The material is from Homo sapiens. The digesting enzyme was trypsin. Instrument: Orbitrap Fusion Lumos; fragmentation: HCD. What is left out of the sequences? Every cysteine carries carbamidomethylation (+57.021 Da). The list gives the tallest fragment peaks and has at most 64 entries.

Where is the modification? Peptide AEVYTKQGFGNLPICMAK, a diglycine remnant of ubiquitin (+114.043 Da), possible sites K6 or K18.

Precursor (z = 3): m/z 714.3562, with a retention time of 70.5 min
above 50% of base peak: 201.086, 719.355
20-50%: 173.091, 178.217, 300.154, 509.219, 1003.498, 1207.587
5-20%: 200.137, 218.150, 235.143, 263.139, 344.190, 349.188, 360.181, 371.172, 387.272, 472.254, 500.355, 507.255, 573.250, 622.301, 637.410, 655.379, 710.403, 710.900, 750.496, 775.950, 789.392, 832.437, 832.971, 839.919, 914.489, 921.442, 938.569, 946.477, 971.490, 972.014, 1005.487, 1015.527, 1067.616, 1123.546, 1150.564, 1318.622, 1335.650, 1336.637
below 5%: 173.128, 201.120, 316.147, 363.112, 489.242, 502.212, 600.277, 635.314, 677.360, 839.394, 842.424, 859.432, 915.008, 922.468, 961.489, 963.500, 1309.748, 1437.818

The residue carrying it is K6: AEVYTK[+114.0429]QGFGNLPICMAK. The ion evidence from y6+ at 719.355, y9+ at 1003.498 and y11+ at 1207.587 matches a modified K6 and not a modification on K18.

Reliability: 99%
Labelled peaks: 173.09 [a2+] | 200.14 [y2-H2O+] | 201.09 [b2+] | 201.12 [y2-NH3+] | 218.15 [y2+] | 235.14 [internal VY-CO] | 263.14 [internal VY] | 300.15 [b3+] | 344.19 [internal TK[+114.0429]] | 349.19 [y3+] | 360.18 [y6++] | 363.11 [internal CMA] | 371.17 [internal PIC] | 489.24 [internal YTK[+114.0429]-H2O] | 502.21 [internal PICM] | 507.26 [internal YTK[+114.0429]] | 509.22 [y4+] | 573.25 [internal PICMA] | 622.30 [y5+] | 635.31 [internal YTK[+114.0429]Q] | 719.36 [y6+] | 789.39 [y13++] | 832.44 [y7+] | 839.92 [y14++] | 921.44 [y15++] | 946.48 [y8+] | 1003.50 [y9+] | 1150.56 [y10+] | 1207.59 [y11+] | 1318.62 [y12-NH3+] | 1335.65 [y12+]